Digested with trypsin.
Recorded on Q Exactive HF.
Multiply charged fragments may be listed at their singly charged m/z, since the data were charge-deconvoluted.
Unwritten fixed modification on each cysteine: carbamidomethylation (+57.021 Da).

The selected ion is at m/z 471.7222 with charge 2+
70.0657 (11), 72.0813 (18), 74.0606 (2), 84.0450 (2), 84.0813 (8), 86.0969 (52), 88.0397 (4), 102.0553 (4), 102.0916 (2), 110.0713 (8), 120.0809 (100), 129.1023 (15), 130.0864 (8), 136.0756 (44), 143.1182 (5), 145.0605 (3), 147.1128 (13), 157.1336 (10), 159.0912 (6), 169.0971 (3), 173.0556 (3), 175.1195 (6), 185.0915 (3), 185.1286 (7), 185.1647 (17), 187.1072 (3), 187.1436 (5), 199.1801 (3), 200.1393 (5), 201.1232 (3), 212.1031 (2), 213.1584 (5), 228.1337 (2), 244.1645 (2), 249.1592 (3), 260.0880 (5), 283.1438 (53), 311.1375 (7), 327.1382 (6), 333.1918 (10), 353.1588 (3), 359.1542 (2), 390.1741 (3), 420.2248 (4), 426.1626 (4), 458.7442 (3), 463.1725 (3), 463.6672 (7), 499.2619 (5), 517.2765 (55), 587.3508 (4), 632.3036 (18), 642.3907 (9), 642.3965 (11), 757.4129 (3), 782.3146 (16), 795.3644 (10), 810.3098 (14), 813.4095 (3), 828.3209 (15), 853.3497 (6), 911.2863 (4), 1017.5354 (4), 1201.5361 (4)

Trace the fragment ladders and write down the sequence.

The precursor sits at m/z 471.7222 with charge 2+, so the neutral mass is 941.430 Da.

Start at 19.018 (water plus a proton) and follow the y series from the C-terminus:
y1 147.1128: +128.0950 = K
y2 333.1918: +186.0790 = W
y3 420.2248: +87.0330 = S
y4 517.2765: +97.0517 = P
y5 632.3036: +115.0271 = D
y6 795.3644: +163.0608 = Y
Between the last y ion and the whole peptide (MH+): 147.07 = F

The b-ion series, read from the N-terminus, with a start of 1.007 (one proton):
b2 311.1375: +310.1302 = a gap that may be F + Y (this step gives no order)
b3 426.1626: +115.0251 = D

The matched peptide reads FYDPSWK and has a calculated mass of 941.428 Da.

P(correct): 0.99
Ions assigned: 70.0657 (immonium P), 84.0813 (immonium K-NH3), 88.0397 (immonium D), 120.0809 (immonium F), 129.1023 (y1-H2O), 130.0864 (y1-NH3), 136.0756 (immonium Y), 147.1128 (y1), 159.0912 (immonium W), 185.0915 (PS internal), 283.1438 (a2), 311.1375 (b2), 333.1918 (y2), 420.2248 (y3), 426.1626 (b3), 499.2619 (y4-H2O), 517.2765 (y4), 632.3036 (y5), 795.3644 (y6)